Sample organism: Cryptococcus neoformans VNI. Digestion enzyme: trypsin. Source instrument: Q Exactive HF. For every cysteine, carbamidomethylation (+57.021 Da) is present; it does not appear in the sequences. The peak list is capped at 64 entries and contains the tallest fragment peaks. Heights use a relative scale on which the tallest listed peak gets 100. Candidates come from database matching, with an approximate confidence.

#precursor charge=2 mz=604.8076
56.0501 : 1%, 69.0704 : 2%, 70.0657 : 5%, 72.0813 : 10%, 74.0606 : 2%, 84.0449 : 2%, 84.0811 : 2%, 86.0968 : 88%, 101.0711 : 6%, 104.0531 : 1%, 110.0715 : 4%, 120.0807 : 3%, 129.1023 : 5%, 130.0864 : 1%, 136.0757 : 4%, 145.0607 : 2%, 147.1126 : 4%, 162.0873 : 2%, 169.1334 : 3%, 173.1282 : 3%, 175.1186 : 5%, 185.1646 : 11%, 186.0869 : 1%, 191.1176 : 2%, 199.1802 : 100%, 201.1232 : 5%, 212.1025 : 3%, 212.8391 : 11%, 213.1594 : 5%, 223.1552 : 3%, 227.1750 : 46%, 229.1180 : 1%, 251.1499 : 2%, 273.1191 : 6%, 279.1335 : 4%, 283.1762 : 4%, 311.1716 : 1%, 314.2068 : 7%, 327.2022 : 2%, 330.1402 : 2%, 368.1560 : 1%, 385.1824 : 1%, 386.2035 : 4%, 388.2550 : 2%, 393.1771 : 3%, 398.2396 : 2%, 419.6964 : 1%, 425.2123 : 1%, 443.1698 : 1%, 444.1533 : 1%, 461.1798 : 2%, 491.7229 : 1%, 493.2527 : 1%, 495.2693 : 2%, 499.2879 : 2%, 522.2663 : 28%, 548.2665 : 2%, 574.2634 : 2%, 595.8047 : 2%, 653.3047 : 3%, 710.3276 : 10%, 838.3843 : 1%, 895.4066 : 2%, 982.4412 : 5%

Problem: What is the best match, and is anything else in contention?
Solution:
  IISGQGMPSYR | 99%

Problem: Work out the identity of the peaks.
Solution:
mz,ion
199.1802,a2
86.0968,imm L/I
227.1750,b2
522.2663,y4
710.3276,y6
314.2068,b3
101.0711,imm Q
273.1191,int. SGQ
70.0657,imm P
201.1232,int. IS
175.1186,y1
982.4412,y9
386.2035,int. ISGQ
136.0757,imm Y
173.1282,int. IS-CO
653.3047,y5
595.8047,parent-H2O(2+)
895.4066,y8
145.0607,int. SG
330.1402,int. SGQG
84.0449,imm Q-NH3
548.2665,y10(2+)
499.2879,b5
491.7229,y9(2+)
419.6964,y7(2+)
838.3843,y7
425.2123,y3
186.0869,int. GQ
104.0531,imm M

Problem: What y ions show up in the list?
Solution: y1, y3, y4, y5, y6, y7, y8, y9 and y10.

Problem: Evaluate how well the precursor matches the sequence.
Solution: The computed m/z is 604.8082; the error is therefore -1.1 ppm.